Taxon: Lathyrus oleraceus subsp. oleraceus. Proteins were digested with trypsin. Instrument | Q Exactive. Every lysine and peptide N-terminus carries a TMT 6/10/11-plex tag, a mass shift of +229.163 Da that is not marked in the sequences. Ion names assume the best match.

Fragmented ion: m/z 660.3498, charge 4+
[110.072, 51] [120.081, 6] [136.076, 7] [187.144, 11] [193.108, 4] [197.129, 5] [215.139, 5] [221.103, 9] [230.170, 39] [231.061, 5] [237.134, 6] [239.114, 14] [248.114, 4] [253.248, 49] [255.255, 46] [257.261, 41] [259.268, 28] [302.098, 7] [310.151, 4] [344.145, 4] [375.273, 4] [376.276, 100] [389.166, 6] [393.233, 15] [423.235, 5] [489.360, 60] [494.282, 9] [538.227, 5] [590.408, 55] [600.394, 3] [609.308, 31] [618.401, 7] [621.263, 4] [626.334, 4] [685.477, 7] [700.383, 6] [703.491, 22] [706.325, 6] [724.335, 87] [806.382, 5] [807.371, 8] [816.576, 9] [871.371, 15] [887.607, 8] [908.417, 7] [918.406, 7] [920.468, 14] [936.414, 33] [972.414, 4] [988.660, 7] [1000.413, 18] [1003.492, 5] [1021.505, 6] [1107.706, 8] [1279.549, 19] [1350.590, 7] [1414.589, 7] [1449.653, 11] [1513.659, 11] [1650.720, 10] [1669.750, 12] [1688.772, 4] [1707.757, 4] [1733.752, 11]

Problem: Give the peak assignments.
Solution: y1+ 376.276; y2+ 489.360; y3+ 590.408; y4+ 703.491; y5+ 816.576; y6+ 887.607; y7+ 988.660; b1+ 393.233; b2+ 494.282; b3+ 609.308; b4+ 724.335; b5+ 871.371; b6+ 1000.413; b10+ 1414.589; b11+ 1513.659; b12+ 1650.720; y4-H2O+ 685.477; y8-H2O+ 1107.706; b4-H2O+ 706.325; b5-CH4SO+ 807.371; b6-CH4SO+ 936.414; b9-CH4SO+ 1279.549; b10-CH4SO+ 1350.590; b11-CH4SO+ 1449.653; b13-H2O+ 1733.752; a6+ 972.414; int(LT-CO) 187.144; int(LT-H2O) 197.129; int(LT) 215.139; int(HT-H2O) 221.103; int(DD) 231.061; int(VH) 237.134; int(HT) 239.114; int(DDA) 302.098; int(HTA) 310.151; int(LDD) 344.145; int(HTAI) 423.235; imm(H) 110.072; imm(Y) 136.076; cleaved tag 230.170

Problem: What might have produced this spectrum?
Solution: YTDDM[+15.9949]ELDDAVHTAILTLK
Confidence in the match: high

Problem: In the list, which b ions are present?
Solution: b1, b2, b3, b4, b5, b6, b10, b11 and b12.

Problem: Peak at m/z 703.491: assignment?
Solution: The m/z 703.491 peak is y4+, meaning the last 4 residues (LTLK), charge 1+.

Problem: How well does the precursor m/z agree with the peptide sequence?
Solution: Calculated m/z 660.3476 implies an error of +3.3 ppm.

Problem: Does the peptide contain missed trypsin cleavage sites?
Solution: Zero missed sites.